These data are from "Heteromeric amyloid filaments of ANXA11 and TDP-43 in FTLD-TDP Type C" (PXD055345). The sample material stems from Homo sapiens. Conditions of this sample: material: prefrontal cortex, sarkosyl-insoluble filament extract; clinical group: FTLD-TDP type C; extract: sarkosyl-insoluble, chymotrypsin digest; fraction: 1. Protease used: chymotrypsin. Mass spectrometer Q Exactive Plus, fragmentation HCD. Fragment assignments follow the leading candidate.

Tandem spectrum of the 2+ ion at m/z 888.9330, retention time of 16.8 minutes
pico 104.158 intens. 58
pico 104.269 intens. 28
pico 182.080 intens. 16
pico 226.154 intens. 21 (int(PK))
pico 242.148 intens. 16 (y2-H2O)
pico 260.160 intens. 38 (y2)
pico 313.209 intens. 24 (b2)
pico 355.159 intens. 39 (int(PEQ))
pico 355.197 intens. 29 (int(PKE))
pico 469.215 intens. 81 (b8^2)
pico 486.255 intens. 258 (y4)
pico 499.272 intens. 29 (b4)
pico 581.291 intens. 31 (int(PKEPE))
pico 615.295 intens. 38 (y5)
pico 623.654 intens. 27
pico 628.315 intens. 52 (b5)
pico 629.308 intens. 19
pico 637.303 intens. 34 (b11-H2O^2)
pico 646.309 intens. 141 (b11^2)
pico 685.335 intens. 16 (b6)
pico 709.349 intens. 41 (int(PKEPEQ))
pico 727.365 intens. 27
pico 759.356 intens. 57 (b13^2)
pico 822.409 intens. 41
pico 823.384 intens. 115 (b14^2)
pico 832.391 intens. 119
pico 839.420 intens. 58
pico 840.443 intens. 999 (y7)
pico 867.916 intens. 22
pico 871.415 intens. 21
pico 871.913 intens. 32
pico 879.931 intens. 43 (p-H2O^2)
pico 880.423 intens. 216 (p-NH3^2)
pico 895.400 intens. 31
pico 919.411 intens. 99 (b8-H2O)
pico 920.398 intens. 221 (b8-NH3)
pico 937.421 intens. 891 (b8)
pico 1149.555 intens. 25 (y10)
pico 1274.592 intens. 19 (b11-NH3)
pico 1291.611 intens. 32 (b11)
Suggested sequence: RRGEEGHDPKEPEQL, 99%
Elemental formula: C73H117N25O27
Calculated mass: 1775.8551 Da
Precursor error: -2.0 ppm
Share of listed intensity explained: 88%
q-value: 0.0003
From protein: Heterogeneous nuclear ribonucleoprotein A3 (HNRNPA3, P51991)
Location: 20-34
Neutral mass: 1775.851 Da